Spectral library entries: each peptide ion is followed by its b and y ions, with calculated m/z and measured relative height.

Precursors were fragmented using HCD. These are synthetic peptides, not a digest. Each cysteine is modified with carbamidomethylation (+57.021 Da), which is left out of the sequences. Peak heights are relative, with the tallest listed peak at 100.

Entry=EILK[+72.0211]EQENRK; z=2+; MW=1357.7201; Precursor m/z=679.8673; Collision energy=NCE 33
803.40 ... 100 <y6>
243.13 ... 65 <b2>
1003.52 ... 62 <y7>
1116.60 ... 57 <y8>
558.80 ... 50 <y8^2>
147.11 ... 44 <y1>
674.36 ... 41 <y5>
546.30 ... 30 <y4>
502.26 ... 29 <y7^2>
417.26 ... 13 <y3>
303.21 ... 9 <y2>
615.35 ... 8 <y9^2>

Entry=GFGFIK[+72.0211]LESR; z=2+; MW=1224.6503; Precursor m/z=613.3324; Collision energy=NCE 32
704.39 ... 100 <y5>
817.48 ... 87 <y6>
262.12 ... 67 <b3>
504.28 ... 56 <y4>
1021.57 ... 51 <y8>
205.10 ... 49 <b2>
175.12 ... 30 <y1>
391.19 ... 22 <y3>
964.55 ... 17 <y7>
522.27 ... 11 <b5>
482.78 ... 7 <y7^2>
352.70 ... 4 <y5^2>
526.28 ... 3 <b9^2>
722.39 ... 2 <b6>
511.29 ... 2 <y8^2>

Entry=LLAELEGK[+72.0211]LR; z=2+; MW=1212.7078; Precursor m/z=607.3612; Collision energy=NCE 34
175.12 ... 100 <y1>
987.55 ... 100 <y8>
545.34 ... 46 <y4>
787.47 ... 45 <y6>
674.38 ... 44 <y5>
227.18 ... 36 <b2>
916.51 ... 33 <y7>
288.20 ... 14 <y2>
298.21 ... 10 <b3>
1100.63 ... 10 <y9>
427.26 ... 8 <b4>

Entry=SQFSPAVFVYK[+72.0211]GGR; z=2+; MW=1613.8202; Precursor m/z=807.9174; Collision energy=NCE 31
216.10 ... 100 <b2>
1165.64 ... 90 <y10>
898.48 ... 58 <y7>
1399.74 ... 29 <y12>
1252.67 ... 25 <y11>
363.17 ... 23 <b3>
175.12 ... 21 <y1>
751.41 ... 15 <y6>
652.34 ... 14 <y5>
289.16 ... 13 <y3>
997.55 ... 12 <y8>
1068.58 ... 11 <y9>
489.28 ... 7 <y4>
692.35 ... 5 <b12^2>
618.29 ... 5 <b6>
583.32 ... 4 <y10^2>
450.20 ... 4 <b4>
547.25 ... 3 <b5>
232.14 ... 3 <y2>
864.43 ... 2 <b8>
449.74 ... 1 <y7^2>
717.36 ... 1 <b7>

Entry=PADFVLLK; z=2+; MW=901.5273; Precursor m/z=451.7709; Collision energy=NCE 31
805.48 ... 100 <y7>
147.11 ... 86 <y1>
734.44 ... 65 <y6>
169.10 ... 53 <b2>
530.26 ... 49 <b5>
284.12 ... 42 <b3>
260.20 ... 41 <y2>
431.19 ... 35 <b4>
373.28 ... 33 <y3>
643.34 ... 26 <b6>
619.42 ... 21 <y5>
472.35 ... 12 <y4>
310.21 ... 2 <y5^2>
756.43 ... 1 <b7>

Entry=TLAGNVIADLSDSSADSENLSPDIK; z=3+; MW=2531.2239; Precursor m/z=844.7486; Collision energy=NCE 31
472.28 ... 100 <y4>
147.11 ... 35 <y1>
215.14 ... 33 <b2>
260.20 ... 28 <y2>
1188.57 ... 24 <y11>
1002.51 ... 24 <y9>
556.31 ... 23 <b6>
559.31 ... 21 <y5>
786.44 ... 19 <y7>
672.39 ... 17 <y6>
1117.54 ... 17 <y10>
457.24 ... 15 <b5>
855.46 ... 15 <b9>
915.48 ... 11 <y8>
669.39 ... 8 <b7>
739.34 ... 7 <y14^2>
343.20 ... 7 <b4>
968.54 ... 6 <b10>
375.22 ... 5 <y3>
1344.66 ... 5 <b14>
1362.64 ... 4 <y13>
839.39 ... 3 <y16^2>
740.43 ... 3 <b8>
1275.61 ... 2 <y12>
932.43 ... 2 <y18^2>
1530.73 ... 1 <b16>
1677.78 ... 1 <y16>

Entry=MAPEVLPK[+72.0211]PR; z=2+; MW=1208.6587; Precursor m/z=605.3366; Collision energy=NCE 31
569.34 ... 100 <y4>
272.17 ... 60 <y2>
682.42 ... 53 <y5>
175.12 ... 48 <y1>
781.49 ... 41 <y6>
504.30 ... 35 <y8^2>
1007.59 ... 32 <y8>
910.54 ... 17 <y7>
472.29 ... 7 <y3>
1078.63 ... 5 <y9>
300.14 ... 3 <b3>
528.25 ... 3 <b5>
429.18 ... 3 <b4>
641.33 ... 3 <b6>
539.82 ... 2 <y9^2>
455.77 ... 2 <y7^2>
1035.55 ... 2 <b9>
391.25 ... 1 <y6^2>

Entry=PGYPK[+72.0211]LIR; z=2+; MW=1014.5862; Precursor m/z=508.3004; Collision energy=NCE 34
698.46 ... 100 <y5>
918.54 ... 57 <y7>
155.08 ... 57 <b2>
349.73 ... 26 <y5^2>
861.52 ... 18 <y6>
318.14 ... 11 <b3>
175.12 ... 10 <y1>
601.40 ... 9 <y4>
431.26 ... 6 <y6^2>
401.29 ... 5 <y3>
288.20 ... 4 <y2>
415.20 ... 1 <b4>
615.31 ... 1 <b5>
728.40 ... 1 <b6>

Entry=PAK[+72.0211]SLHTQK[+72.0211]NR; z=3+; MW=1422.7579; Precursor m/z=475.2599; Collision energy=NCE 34
718.38 ... 100 <y5>
855.44 ... 46 <y6>
663.86 ... 46 <y10^2>
617.34 ... 44 <y4>
1055.56 ... 34 <y8>
428.23 ... 31 <y6^2>
628.34 ... 31 <y9^2>
489.28 ... 28 <y3>
175.12 ... 26 <y1>
528.28 ... 19 <y8^2>
369.21 ... 17 <b3>
169.10 ... 17 <b2>
456.25 ... 16 <b4>
968.53 ... 15 <y7>
289.16 ... 12 <y2>
353.70 ... 7 <b6^2>
569.33 ... 7 <b5>
625.33 ... 5 <b10^2>
484.77 ... 4 <y7^2>

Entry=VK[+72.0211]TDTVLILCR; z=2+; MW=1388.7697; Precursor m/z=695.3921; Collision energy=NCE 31
300.19 ... 100 <b2>
175.12 ... 60 <y1>
401.24 ... 29 <b3>
617.31 ... 17 <b5>
516.27 ... 13 <b4>
716.38 ... 6 <b6>
989.54 ... 4 <y8>
1215.67 ... 2 <b10>
309.16 ... 2 <b5^2>
829.47 ... 2 <b7>
437.76 ... 1 <y7^2>
337.70 ... 1 <y5^2>

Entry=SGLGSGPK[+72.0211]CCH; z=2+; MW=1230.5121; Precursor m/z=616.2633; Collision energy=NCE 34
258.14 ... 100 <b3>
156.08 ... 78 <y1>
145.06 ... 55 <b2>
556.27 ... 42 <b7>
315.17 ... 32 <b4>
402.20 ... 10 <b5>
459.22 ... 9 <b6>
458.71 ... 6 <b9^2>
316.11 ... 6 <y2>
756.39 ... 4 <b8>

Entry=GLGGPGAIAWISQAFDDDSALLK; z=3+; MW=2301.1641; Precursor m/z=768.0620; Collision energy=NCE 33
1023.50 ... 100 <y9>
1094.54 ... 86 <y10>
876.43 ... 82 <y8>
880.47 ... 53 <b10>
1309.63 ... 49 <y12>
147.11 ... 44 <y1>
761.40 ... 36 <y7>
260.20 ... 30 <y2>
694.39 ... 30 <b9>
531.35 ... 23 <y5>
646.38 ... 23 <y6>
228.13 ... 21 <b3>
373.28 ... 21 <y3>
993.55 ... 20 <b11>
510.27 ... 20 <b7>
171.11 ... 19 <b2>
623.35 ... 16 <b8>
381.21 ... 13 <y7^2>
1222.59 ... 11 <y11>
444.32 ... 11 <y4>
285.16 ... 10 <b4>
439.23 ... 7 <b6>
1080.58 ... 6 <b12>
1422.71 ... 6 <y13>
187.14 ... 6 <y3^2>
1279.68 ... 5 <b14>
382.21 ... 4 <b5>